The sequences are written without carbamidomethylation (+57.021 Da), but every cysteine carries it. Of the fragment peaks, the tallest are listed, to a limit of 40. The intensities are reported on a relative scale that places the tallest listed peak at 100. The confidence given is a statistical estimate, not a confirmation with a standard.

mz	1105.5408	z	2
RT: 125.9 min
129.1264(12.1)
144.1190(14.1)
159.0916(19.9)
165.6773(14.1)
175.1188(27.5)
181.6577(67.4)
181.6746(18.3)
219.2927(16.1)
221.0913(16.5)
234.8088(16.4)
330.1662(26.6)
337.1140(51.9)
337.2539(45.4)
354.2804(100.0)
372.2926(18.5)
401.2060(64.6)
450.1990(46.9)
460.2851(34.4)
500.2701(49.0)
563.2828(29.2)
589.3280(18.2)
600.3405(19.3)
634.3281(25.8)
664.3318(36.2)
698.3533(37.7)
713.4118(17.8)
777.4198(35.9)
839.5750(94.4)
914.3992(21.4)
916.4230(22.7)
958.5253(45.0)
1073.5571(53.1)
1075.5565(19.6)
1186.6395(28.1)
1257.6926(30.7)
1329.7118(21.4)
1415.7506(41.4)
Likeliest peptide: TDLAVWAEDTMTVIGM[+15.9949]IEAK
Confidence: 90%
Modifications: oxidation on M16
Elemental formula: C96H156N22O33S2
Theoretical neutral mass: 2209.0647 Da
Error: +1.1 ppm
Matched intensity: 23%
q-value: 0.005
Species: Mycobacterium tuberculosis
Observed mass: 2209.067 Da
Marked peaks:
imm(W)	159.09
b3	330.17
b4	401.21
y4	460.29
b5	500.27
y6-CH4SO	600.34
y6	664.33
y7	777.42

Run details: Source organism: Mycobacterium tuberculosis H37Rv. The enzyme used for digestion was trypsin. Data acquired on Orbitrap Eclipse.